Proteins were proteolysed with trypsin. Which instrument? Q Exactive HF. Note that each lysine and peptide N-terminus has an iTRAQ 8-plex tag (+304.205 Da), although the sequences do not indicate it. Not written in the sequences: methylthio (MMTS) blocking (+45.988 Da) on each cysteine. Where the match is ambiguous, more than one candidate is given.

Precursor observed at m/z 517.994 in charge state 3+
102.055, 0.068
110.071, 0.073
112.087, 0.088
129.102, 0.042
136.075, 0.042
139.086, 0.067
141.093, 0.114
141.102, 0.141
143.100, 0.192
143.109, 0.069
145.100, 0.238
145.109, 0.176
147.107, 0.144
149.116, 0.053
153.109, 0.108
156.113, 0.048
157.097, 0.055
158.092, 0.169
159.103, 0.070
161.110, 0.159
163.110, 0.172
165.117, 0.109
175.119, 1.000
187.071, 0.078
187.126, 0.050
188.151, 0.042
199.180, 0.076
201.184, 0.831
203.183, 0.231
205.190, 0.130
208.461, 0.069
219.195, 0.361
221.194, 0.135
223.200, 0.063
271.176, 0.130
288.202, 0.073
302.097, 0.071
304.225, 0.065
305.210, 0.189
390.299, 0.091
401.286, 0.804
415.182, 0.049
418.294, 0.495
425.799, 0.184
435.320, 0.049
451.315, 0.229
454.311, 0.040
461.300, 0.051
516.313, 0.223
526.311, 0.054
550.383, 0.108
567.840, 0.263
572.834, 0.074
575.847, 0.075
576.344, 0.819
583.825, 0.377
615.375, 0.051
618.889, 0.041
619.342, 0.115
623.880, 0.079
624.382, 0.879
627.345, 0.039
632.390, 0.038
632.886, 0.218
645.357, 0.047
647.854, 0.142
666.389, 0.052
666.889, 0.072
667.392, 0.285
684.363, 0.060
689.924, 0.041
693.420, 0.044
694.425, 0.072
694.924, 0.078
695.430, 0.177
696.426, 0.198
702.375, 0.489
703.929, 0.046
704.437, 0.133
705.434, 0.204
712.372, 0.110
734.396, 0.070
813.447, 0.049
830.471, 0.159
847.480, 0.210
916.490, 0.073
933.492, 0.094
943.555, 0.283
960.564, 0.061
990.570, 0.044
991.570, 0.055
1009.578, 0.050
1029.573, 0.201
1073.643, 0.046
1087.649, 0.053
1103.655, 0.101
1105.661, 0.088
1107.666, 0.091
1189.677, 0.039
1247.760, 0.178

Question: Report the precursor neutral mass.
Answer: M = (m/z − 1.00728) × 3 = 1550.960 Da.

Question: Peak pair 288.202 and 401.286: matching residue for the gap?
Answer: Peak-to-peak difference 113.084; matches leucine or isoleucine (L/I), residue mass 113.084.

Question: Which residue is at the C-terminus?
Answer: Arginine [R].

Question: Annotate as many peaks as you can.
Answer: y1 at 175.12 | b6-NH3 2+ at 624.38 | b5 2+ at 576.34 | y3 at 401.29 | b1 at 418.29 | y6 at 702.38 | y7 2+ at 567.84 | y4 at 516.31 | b6 2+ at 632.89 | whole tag at 305.21 | b2 2+ at 425.80 | y1-NH3 at 158.09 | y2-NH3 at 271.18 | a1 at 390.30 | R-NH3 immonium at 112.09 | b6-H2O 2+ at 623.88 | internal-GE at 187.07 | y2 at 288.20 | internal-GED at 302.10 | internal-KGED at 734.40 | E immonium at 102.06 | y6-H2O at 684.36 | internal-GEDL at 415.18 | y5 at 645.36 | b3 2+ at 454.31 | y5-H2O at 627.35

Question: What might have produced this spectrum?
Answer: LKGEDLIR (confident)

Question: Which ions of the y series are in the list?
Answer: y1, y2, y3, y4, y5, y6 and y7.

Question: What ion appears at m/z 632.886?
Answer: The ion b6 2+ gives the peak at m/z 632.886; it corresponds to the first 6 residues (LKGEDL), charge 2+.

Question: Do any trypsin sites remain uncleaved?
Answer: 1; cleavage was missed after K2.